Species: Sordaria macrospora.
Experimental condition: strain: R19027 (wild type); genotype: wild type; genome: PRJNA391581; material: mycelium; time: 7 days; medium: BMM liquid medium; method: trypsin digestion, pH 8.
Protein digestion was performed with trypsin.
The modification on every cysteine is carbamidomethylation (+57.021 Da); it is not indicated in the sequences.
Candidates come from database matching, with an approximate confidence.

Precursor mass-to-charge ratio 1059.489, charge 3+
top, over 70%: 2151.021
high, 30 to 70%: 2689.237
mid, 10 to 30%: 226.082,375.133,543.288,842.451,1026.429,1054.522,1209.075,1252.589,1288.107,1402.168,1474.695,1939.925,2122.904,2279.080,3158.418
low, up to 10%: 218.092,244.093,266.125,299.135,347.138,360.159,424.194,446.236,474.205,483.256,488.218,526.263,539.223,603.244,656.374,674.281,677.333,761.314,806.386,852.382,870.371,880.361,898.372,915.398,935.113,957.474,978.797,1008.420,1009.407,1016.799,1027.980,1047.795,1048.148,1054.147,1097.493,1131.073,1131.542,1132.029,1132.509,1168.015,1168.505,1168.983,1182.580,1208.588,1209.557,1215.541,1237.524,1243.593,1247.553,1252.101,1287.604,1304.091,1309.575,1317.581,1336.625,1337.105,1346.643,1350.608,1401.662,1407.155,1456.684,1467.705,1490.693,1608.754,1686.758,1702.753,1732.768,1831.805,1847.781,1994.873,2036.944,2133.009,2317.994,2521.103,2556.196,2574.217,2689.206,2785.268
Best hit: [+42.0106]-SNMLDASHQPNPRPDEYQPDWIPPSSR
Chance of being right: 0.99
Chemical formula: C137H202N40O46S | Monoisotopic mass: 3175.4418 Da | Explained intensity: 79% | Bonds covered: 19 of 26 | Protein match: Uncharacterized protein (SMACR_12797, A0A8S9A246) | Protein's organism: Sordaria macrospora | Observed mass: 3175.445 Da | Order taken from the database: S1-N2, P10-N11, P12-R13, P14-D15, P24-R27
Matched peaks: 446.236 y4 | 543.288 y5 | 656.374 y6 | 842.451 y7 | 957.474 y8 | 1054.522 y9 | 1182.580 y10 | 1474.695 y12 | 1686.758 y14 | 1939.925 y16 | 2151.021 y18 | 2279.080 y19 | 1208.588 y20(2+) | 1252.101 y21(2+) | 2574.217 y22 | 1287.604 y22(2+) | 2689.237 y23 | 1401.662 y24(2+) | 244.093 b2 | 375.133 b3 | 488.218 b4 | 603.244 b5 | 674.281 b6 | 761.314 b7 | 898.372 b8 | 1026.429 b9 | 1237.524 b11 | 1490.693 b13 | 1702.753 b15 | 1831.805 b16 | 1994.873 b17 | 2122.904 b18 | 1168.015 b20(2+) | 2521.103 b21 | 1317.581 b22(2+) | 526.263 y5-NH3 | 1456.684 y12-H2O | 2036.944 y17-NH3 | 2133.009 y18-H2O | 1131.542 y19-NH3(2+) | 1243.593 y21-NH3(2+) | 2556.196 y22-H2O | 1336.625 y23-NH3(2+) | 2785.268 y24-NH3 | 226.082 b2-H2O | 880.361 b8-H2O | 1008.420 b9-H2O | 1009.407 b9-NH3 | 2317.994 b20-NH3 | 347.138 a3 | 870.371 a8 | 266.125 int(HQ) | 360.159 int(MLD) | 424.194 int(ASHQ) | 474.205 int(NMLD) | 677.333 int(PNPRPD) | 1288.107 y22(2+) isotope | 1402.168 y24(2+) isotope